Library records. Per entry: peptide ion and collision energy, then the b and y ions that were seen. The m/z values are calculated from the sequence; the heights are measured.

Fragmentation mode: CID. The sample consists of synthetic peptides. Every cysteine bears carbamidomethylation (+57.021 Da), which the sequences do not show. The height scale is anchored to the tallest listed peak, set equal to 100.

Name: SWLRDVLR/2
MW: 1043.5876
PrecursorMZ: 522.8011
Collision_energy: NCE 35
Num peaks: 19
175.119 45 y1
272.156 9 b4²⁺
274.119 22 b2
288.203 7 y2
329.669 2 b5²⁺
329.703 2 y5²⁺
379.203 2 b6²⁺
386.245 5 y6²⁺
387.203 95 b3
387.271 95 y3
435.745 1 b7²⁺
479.285 5 y7²⁺
502.298 23 y4
543.304 8 b4
658.331 100 b5
658.399 100 y5
757.399 20 b6
771.484 2 y6
870.483 58 b7

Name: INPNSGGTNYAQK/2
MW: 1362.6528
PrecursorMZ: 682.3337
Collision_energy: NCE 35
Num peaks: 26
228.134 2 b2
275.171 1 y2
325.187 1 b3
346.208 1 y3
439.230 1 b4
463.222 1 y9²⁺
509.272 1 y4
520.244 1 y10²⁺
526.262 1 b5
568.770 100 y11²⁺
583.283 1 b6
623.315 1 y5
625.792 3 y12²⁺
640.305 1 b7
724.362 1 y6
741.353 1 b8
781.384 2 y7
838.405 4 y8
855.396 1 b9
925.437 3 y9
1018.459 1 b10
1039.480 1 y10
1089.496 1 b11
1136.533 12 y11
1217.555 1 b12
1250.576 1 y12

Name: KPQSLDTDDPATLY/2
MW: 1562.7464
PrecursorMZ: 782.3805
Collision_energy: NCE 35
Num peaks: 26
226.155 1 b2
295.165 13 y2
354.214 3 b3
396.213 3 y3
441.246 2 b4
467.250 2 y4
554.330 8 b5
564.303 33 y5
584.778 3 b11²⁺
635.302 35 b12²⁺
669.357 18 b6
679.330 7 y6
691.844 100 b13²⁺
770.404 2 b7
794.357 1 y7
885.431 10 b8
895.404 3 y8
1000.458 48 b9
1010.431 4 y9
1097.511 1 b10
1123.515 11 y10
1168.548 22 b11
1210.547 1 y11
1269.596 37 b12
1338.606 1 y12
1382.680 1 b13

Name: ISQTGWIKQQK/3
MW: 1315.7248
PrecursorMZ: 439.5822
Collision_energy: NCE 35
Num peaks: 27
138.089 1 y2²⁺
147.113 1 y1
201.123 10 b2
202.119 1 y3²⁺
266.166 1 y4²⁺
275.171 1 y2
322.708 1 y5²⁺
329.182 1 b3
403.230 1 y3
415.748 1 y6²⁺
430.230 1 b4
444.259 1 y7²⁺
487.251 1 b5
494.782 14 y8²⁺
521.788 1 b9²⁺
531.325 1 y4
558.812 100 y9²⁺
585.817 2 b10²⁺
602.328 95 y10²⁺
644.409 1 y5
673.330 1 b6
786.414 1 b7
830.488 1 y6
887.510 1 y7
914.509 1 b8
988.557 1 y8
1042.568 1 b9

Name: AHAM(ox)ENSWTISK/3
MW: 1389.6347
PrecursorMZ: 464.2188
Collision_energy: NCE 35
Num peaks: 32
147.113 5 y1
174.118 1 y3²⁺
209.103 13 b2
214.092 2 b4²⁺
234.145 23 y2
278.613 10 b5²⁺
280.140 4 b3
317.682 24 y5²⁺
335.634 34 b6²⁺
347.229 68 y3
361.198 68 y6²⁺
379.150 77 b7²⁺
418.219 6 y7²⁺
427.176 17 b4
448.277 100 y4
472.190 13 b8²⁺
482.740 4 y8²⁺
522.714 14 b9²⁺
556.218 18 b5
556.258 18 y9²⁺
579.256 10 b10²⁺
591.777 3 y10²⁺
622.772 17 b11²⁺
634.356 74 y5
660.306 1 y11²⁺
670.261 27 b6
721.388 38 y6
757.293 13 b7
835.431 2 y7
943.373 1 b8
964.473 1 y8
1044.420 1 b9

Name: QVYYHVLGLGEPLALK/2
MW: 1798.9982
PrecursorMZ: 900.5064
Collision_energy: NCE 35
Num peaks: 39
260.197 3 y2
331.234 7 y3
391.198 6 b3
420.763 1 y8²⁺
444.318 2 y4
449.274 1 y9²⁺
537.293 5 b9²⁺
541.371 68 y5
554.261 3 b4
555.350 1 y11²⁺
623.880 18 y12²⁺
630.325 1 b11²⁺
670.413 14 y6
691.320 11 b5
705.411 8 y13²⁺
727.435 66 y7
735.393 3 b13²⁺
770.912 7 b14²⁺
786.943 29 y14²⁺
790.388 34 b6
827.454 11 b15²⁺
836.477 6 y15²⁺
840.519 20 y8
897.540 6 y9
903.472 1 b7
960.494 9 b8
1010.624 100 y10
1073.578 24 b9
1109.693 41 y11
1130.599 6 b10
1246.752 34 y12
1259.642 20 b11
1356.695 1 b12
1409.815 11 y13
1469.779 3 b13
1540.816 4 b14
1572.878 7 y14
1653.900 3 b15
1671.947 1 y15

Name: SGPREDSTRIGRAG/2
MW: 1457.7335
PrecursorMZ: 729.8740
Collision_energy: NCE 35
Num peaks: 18
303.178 4 y3
398.215 20 b4
473.283 8 y5
493.736 14 b9²⁺
527.257 37 b5
531.270 7 y10²⁺
578.789 6 b11²⁺
609.321 3 y11²⁺
642.284 100 b6
656.839 18 b12²⁺
686.358 12 y13²⁺
692.358 30 b13²⁺
817.464 88 y8
830.364 2 b8
932.491 25 y9
986.465 13 b9
1061.533 7 y10
1099.549 3 b10

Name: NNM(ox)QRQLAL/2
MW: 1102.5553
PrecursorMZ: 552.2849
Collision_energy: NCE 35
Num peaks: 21
203.139 5 y2
229.093 1 b2
316.223 1 y3
330.648 1 b5²⁺
364.724 1 y6²⁺
376.129 2 b3
394.677 3 b6²⁺
438.242 2 y7²⁺
444.282 3 y4
451.219 28 b7²⁺
486.738 100 b8²⁺
495.263 4 y8²⁺
504.187 2 b4
600.383 4 y5
660.288 3 b5
728.441 3 y6
788.347 5 b6
875.477 3 y7
901.431 12 b7
972.468 1 b8
989.520 1 y8

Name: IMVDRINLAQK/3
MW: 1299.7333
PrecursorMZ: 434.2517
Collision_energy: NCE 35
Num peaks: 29
138.089 1 y2²⁺
147.113 1 y1
230.150 1 y4²⁺
245.132 25 b2
275.171 1 y2
287.171 1 y5²⁺
308.168 1 b5²⁺
344.200 2 b3
346.208 2 y3
364.710 1 b6²⁺
421.731 5 b7²⁺
421.764 5 y7²⁺
459.227 2 b4
459.293 2 y4
478.273 1 b8²⁺
479.277 17 y8²⁺
513.792 1 b9²⁺
528.812 100 y9²⁺
573.336 2 y5
577.821 1 b10²⁺
594.332 94 y10²⁺
615.328 1 b5
686.420 1 y6
728.412 1 b6
842.455 1 b7
842.521 1 y7
955.539 1 b8
957.548 1 y8
1026.576 1 b9

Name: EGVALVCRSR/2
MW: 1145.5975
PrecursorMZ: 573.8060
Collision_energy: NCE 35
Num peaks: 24
175.119 3 y1
187.071 3 b2
262.151 4 y2
286.140 5 b3
339.179 14 y5²⁺
357.177 3 b4
395.721 3 y6²⁺
418.252 2 y3
431.240 7 y7²⁺
443.234 2 b8²⁺
470.261 5 b5
480.774 5 y8²⁺
486.750 1 b9²⁺
509.285 100 y9²⁺
569.329 1 b6
578.283 1 y4
677.351 6 y5
729.360 3 b7
790.435 3 y6
861.472 2 y7
885.461 4 b8
960.541 1 y8
972.493 7 b9
1017.562 1 y9

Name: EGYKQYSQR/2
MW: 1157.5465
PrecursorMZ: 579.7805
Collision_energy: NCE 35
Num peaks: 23
175.119 4 y1
187.071 1 b2
239.618 1 b4²⁺
277.140 1 y4²⁺
303.178 5 y2
341.169 1 y5²⁺
350.135 4 b3
385.179 1 b6²⁺
390.210 25 y3
428.695 1 b7²⁺
478.230 4 b4
486.749 17 y7²⁺
492.725 1 b8²⁺
515.259 80 y8²⁺
553.273 74 y4
606.288 5 b5
681.331 100 y5
769.352 4 b6
809.426 18 y6
856.384 1 b7
972.490 1 y7
984.442 3 b8
1029.511 1 y8

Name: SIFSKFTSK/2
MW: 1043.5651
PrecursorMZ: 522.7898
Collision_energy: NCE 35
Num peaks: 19
147.113 1 y1
201.123 14 b2
234.145 3 y2
241.634 1 y4²⁺
282.163 1 b5²⁺
335.193 4 y3
348.192 4 b3
349.198 2 y6²⁺
406.221 1 b7²⁺
435.224 3 b4
482.261 18 y4
563.319 2 b5
610.356 14 y5
697.388 43 y6
710.387 3 b6
811.435 3 b7
844.456 100 y7
898.467 3 b8
957.540 1 y8

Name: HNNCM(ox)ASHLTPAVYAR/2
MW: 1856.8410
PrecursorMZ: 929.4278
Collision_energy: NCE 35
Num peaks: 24
366.152 1 b3
409.219 8 y3
508.288 4 y4
514.288 1 y9²⁺
526.183 2 b4
640.269 2 b11²⁺
676.378 100 y6
744.255 5 b6
746.855 1 y13²⁺
777.425 42 y7
803.877 9 y14²⁺
831.287 12 b7
842.372 6 b15²⁺
860.898 24 y15²⁺
890.509 37 y8
968.346 10 b8
1027.568 27 y9
1081.430 17 b9
1114.600 17 y10
1182.478 26 b10
1185.637 15 y11
1492.703 2 y13
1606.746 3 y14
1683.737 1 b15

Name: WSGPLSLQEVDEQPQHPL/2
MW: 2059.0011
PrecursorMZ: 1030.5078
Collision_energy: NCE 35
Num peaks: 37
331.140 1 b3
366.214 9 y3
428.193 1 b4
494.272 2 y4
541.277 6 b5
591.325 100 y5
596.286 3 y10²⁺
628.309 2 b6
660.315 1 y11²⁺
716.857 1 y12²⁺
719.383 8 y6
741.393 10 b7
760.373 1 y13²⁺
848.426 35 y7
865.441 19 y15²⁺
869.452 13 b8
893.952 34 y16²⁺
916.434 36 b16²⁺
937.468 7 y17²⁺
963.453 85 y8
998.494 19 b9
1062.521 43 y9
1097.563 22 b10
1191.564 46 y10
1212.589 27 b11
1319.623 34 y11
1341.632 19 b12
1432.707 32 y12
1469.691 58 b13
1519.739 30 y13
1566.743 1 b14
1632.823 2 y14
1694.802 7 b15
1729.875 2 y15
1786.897 1 y16
1831.861 7 b16
1873.929 1 y17